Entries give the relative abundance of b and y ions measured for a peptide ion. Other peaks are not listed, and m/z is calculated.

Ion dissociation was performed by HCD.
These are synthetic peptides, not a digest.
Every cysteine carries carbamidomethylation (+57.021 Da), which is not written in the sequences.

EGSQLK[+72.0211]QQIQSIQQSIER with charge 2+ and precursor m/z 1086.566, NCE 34
1657.887:375(y13) 1457.771:793(y12) 1329.712:778(y11) 1201.654:695(y10) 1088.569:999(y9) 960.511:684(y8) 760.395:621(y6) 504.278:304(y4) 402.162:117(b4) 304.162:166(y2)
175.119:933(y1)

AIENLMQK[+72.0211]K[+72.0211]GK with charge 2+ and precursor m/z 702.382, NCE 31
1257.651:38(b10) 1219.635:265(y9) 1200.629:192(b9) 1090.593:441(y8) 1000.513:9(b8) 976.550:222(y7) 863.466:532(y6) 732.425:266(y5) 629.329:233(b10^2+) 610.321:134(y9^2+)
604.366:457(y4) 600.818:118(b9^2+) 432.236:222(y6^2+) 428.214:193(b4) 404.250:425(y3) 366.716:28(y5^2+) 314.171:104(b3) 204.134:322(y2) 185.128:999(b2) 147.113:788(y1)

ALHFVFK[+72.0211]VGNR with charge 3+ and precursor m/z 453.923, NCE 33
915.509:33(b7) 792.436:39(y6) 715.393:240(b6) 645.368:234(y5) 568.324:421(b5) 469.256:415(b4) 446.256:228(y7^2+) 445.252:999(y4) 346.183:955(y3) 323.188:73(y5^2+)
322.187:424(b3) 289.162:62(y2) 175.119:403(y1)

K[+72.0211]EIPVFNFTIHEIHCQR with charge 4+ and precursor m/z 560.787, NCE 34
786.440:114(b6) 639.371:345(b5) 540.303:152(b4) 443.250:999(b3) 330.166:857(b2) 303.178:210(y2) 175.119:529(y1)